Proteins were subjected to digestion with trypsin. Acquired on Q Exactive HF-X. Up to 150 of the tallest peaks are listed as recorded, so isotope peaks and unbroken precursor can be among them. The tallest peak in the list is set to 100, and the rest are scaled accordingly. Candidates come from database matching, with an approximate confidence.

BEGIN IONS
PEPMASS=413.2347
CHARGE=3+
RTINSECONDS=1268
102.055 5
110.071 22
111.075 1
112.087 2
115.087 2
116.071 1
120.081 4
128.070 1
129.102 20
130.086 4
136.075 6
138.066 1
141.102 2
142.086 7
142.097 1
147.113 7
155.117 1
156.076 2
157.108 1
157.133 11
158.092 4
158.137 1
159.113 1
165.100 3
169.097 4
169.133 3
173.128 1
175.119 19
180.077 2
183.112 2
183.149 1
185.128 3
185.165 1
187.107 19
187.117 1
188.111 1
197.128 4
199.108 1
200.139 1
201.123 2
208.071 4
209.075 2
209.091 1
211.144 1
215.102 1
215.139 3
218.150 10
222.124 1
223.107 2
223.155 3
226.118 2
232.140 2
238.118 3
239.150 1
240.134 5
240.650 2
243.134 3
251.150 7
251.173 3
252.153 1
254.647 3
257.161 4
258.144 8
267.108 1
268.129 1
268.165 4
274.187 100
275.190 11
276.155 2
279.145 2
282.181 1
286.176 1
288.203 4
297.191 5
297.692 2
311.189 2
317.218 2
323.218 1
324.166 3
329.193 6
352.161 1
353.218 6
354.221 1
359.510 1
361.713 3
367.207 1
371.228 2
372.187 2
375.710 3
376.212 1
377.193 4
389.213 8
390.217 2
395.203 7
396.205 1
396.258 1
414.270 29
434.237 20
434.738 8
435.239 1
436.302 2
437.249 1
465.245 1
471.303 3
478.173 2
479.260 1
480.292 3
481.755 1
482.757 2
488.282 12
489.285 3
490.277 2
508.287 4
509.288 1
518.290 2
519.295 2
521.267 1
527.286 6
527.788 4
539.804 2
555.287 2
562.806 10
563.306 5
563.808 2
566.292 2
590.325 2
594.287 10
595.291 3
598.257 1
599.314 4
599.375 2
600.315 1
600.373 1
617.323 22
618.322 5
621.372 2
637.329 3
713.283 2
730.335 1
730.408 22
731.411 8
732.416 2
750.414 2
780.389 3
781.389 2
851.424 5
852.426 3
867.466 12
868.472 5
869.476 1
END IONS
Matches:
1. LAK(+58.01)HLEVDVR (75%)
Neutral mass: 1236.682 Da
Ion assignments: imm(E) (102.055) | imm(H) (110.071) | imm(H) isotope (111.075) | imm(R-NH3) (112.087) | y1-H2O (157.108) | a2 (157.133) | y1-NH3 (158.092) | a2 isotope (158.137) | y1 (175.119) | b2 (185.128) | VD-CO internal (187.107) | VD-CO internal isotope (188.111) | VD internal (215.102) | LE-CO internal (215.139) | HL-CO internal (223.155) | LE internal (243.134) | HL internal (251.150) | HL internal isotope (252.153) | b4++ (254.647) | y2-NH3 (257.161) | AK(+58.01) internal (258.144) | y2 (274.187) | y2 isotope (275.190) | b5++ (311.189) | K(+58.01)H internal (324.166) | b3-H2O (353.218) | b3-H2O isotope (354.221) | b3 (371.228) | y3-NH3 (372.187) | b6++ (375.710) | b6++ isotope (376.212) | y3 (389.213) | y3 isotope (390.217) | AK(+58.01)H internal (395.203) | AK(+58.01)H internal isotope (396.205) | y7++ (434.237) | y7++ isotope (434.738) | y7++ 2nd isotope (435.239) | K(+58.01)HL internal (437.249) | HLEV internal (479.260) | a4 (480.292) | b8++ (482.757) | y4 (488.282) | y4 isotope (489.285) | b4-H2O (490.277) | b4 (508.287) | b4 isotope (509.288) | y8++ (527.286) | y8++ isotope (527.788) | y9++ (562.806) | y9++ isotope (563.306) | y9++ 2nd isotope (563.808) | K(+58.01)HLE internal (566.292) | y5-H2O (599.314) | y5-H2O isotope (600.315) | y5 (617.323) | y5 isotope (618.322) | b5 (621.372) | y6 (730.408) | y6 isotope (731.411) | y6 2nd isotope (732.416) | b6 (750.414) | y7 (867.466) | y7 isotope (868.472) | y7 2nd isotope (869.476)